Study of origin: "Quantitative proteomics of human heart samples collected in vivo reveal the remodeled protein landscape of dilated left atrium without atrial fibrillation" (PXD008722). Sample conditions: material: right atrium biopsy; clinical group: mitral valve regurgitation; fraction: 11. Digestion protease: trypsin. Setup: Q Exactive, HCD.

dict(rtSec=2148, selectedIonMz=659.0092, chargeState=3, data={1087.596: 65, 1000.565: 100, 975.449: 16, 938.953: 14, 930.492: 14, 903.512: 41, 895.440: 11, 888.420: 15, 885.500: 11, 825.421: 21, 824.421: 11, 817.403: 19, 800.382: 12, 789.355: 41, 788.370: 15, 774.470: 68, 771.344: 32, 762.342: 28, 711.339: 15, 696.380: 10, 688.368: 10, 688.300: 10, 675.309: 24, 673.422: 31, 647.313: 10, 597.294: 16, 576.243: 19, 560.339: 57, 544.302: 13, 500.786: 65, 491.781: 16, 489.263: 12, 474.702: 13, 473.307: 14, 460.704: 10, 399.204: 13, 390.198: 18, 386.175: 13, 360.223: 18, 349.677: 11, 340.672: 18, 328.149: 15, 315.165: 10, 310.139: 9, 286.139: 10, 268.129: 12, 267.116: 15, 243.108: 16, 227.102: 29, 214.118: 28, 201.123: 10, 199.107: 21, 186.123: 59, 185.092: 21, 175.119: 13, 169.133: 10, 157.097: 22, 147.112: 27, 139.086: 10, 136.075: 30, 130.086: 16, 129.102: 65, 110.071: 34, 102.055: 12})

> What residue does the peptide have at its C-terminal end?
Residue: lysine (K).

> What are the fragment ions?
147.11 [y1 +K], 360.22 [y3 +NV], 473.31 [y4 +L], 560.34 [y5 +S], 673.42 [y6 +I], 774.47 [y7 +T], 903.51 [y8 +E], 1000.57 [y9 +P], 500.79 [y9^2], 1087.60 [y10 +S], 544.30 [y10^2], 817.40 [y15^2], 214.12 [b2 +NV], 688.30 [b6], 789.36 [b7 +T], 888.42 [b8 +V], 975.45 [b9 +S], 129.10 [y1-18], 130.09 [y1-17], 885.50 [y8-18], 491.78 [y9-18^2], 771.34 [b7-18], 386.18 [b7-18^2], 186.12 [a2], 157.10 [SP-28 internal], 185.09 [SP internal], 199.11 [PE-28 internal], 201.12 [TV internal], 227.10 [PE internal], 310.14 [PET-18 internal], 315.17 [KEG internal], 328.15 [PET internal], 102.06 [immonium E]

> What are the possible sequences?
{"NVKEGC(cam)TVSPETISLNVK": "99%"}

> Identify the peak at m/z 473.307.
Ion y4 is the peak at m/z 473.307: the last 4 residues (LNVK), charge 1+.

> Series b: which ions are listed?
b2, b6, b7, b8 and b9.

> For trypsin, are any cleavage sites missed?
Cleavage did not occur after K3; the total is 1.

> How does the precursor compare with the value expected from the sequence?
m/z calculated: 659.0103. Resulting error: -1.7 ppm.